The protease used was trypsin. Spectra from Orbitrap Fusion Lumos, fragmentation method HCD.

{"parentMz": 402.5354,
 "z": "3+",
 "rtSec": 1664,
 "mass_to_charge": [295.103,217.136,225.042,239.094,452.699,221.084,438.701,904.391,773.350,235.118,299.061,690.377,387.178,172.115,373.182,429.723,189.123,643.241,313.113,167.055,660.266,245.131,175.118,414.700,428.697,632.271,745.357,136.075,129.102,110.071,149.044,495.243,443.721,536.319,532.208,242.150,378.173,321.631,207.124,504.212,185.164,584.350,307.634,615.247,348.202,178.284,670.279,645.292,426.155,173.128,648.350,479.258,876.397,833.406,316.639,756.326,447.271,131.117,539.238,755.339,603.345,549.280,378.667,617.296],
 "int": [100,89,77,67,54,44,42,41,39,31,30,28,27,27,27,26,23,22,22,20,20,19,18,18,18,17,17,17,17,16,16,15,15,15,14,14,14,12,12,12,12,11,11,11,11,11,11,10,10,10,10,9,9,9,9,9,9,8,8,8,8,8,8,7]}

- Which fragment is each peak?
  189.123 [y2] | 536.319 [y5] | 833.406 [y7] | 245.131 [b2] | 670.279 [b5] | 904.391 [b7] | 452.699 [b7(2+)] | 217.136 [a2] | 876.397 [a7] | 348.202 [PHL internal] | 426.155 [QC(+57.02)H internal] | 447.271 [PHLV internal] | 532.208 [C(+57.02)HPH internal] | 539.238 [LQC(+57.02)H internal] | 110.071 [immonium H]

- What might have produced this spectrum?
  1. MLQC(+57.02)HPHLVA (98%)